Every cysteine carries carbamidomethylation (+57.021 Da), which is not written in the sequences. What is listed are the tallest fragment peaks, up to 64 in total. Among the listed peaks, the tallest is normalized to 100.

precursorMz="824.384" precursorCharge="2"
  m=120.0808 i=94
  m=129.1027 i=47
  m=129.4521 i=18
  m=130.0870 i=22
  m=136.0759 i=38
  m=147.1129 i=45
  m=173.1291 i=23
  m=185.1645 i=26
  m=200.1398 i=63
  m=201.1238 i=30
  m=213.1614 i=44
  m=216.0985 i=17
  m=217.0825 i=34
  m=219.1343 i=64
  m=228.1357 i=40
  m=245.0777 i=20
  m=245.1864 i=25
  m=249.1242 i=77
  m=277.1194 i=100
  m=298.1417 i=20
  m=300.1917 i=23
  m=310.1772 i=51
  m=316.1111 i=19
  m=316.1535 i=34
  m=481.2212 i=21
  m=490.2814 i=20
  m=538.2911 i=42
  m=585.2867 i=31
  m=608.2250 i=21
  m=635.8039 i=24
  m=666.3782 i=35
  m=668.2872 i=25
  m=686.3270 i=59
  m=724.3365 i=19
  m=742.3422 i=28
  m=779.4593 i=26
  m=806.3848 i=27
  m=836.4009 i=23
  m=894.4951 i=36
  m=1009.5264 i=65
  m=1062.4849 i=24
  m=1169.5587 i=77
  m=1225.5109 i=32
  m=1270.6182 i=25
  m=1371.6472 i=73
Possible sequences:
  FETTCDDIKDIYK - near certain
Modified residues: only the fixed ones | Molecular formula: C72H110N16O26S | Monoisotopic mass: 1646.7498 Da | Bond coverage: 11 of 12 | Protein match: Rab GDP dissociation inhibitor (gdi2, Q7ZVL9) | Residues: 410-422 | Organism: Danio rerio | Precursor neutral mass: 1646.753 Da | Order not fixed by the main ion series: F1-E2
Assignments: immonium F = 120.0808, y1-H2O = 129.1027, y1-NH3 = 130.0870, immonium Y = 136.0759, y1 = 147.1129, a2 = 249.1242, b2 = 277.1194, y2 = 310.1772, y4 = 538.2911, y9^2 = 585.2867, y10^2 = 635.8039, y5 = 666.3782, y11^2 = 686.3270, y12-NH3^2 = 742.3422, y6 = 779.4593, y7 = 894.4951, y8 = 1009.5264, y9 = 1169.5587, b10 = 1225.5109, y10 = 1270.6182, y11 = 1371.6472

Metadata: The sample was prepared from Danio rerio. Sample conditions: material: gut; genotype: wild type. Peptides were generated by digestion with trypsin. Run on Orbitrap Exploris 480, fragmented with HCD.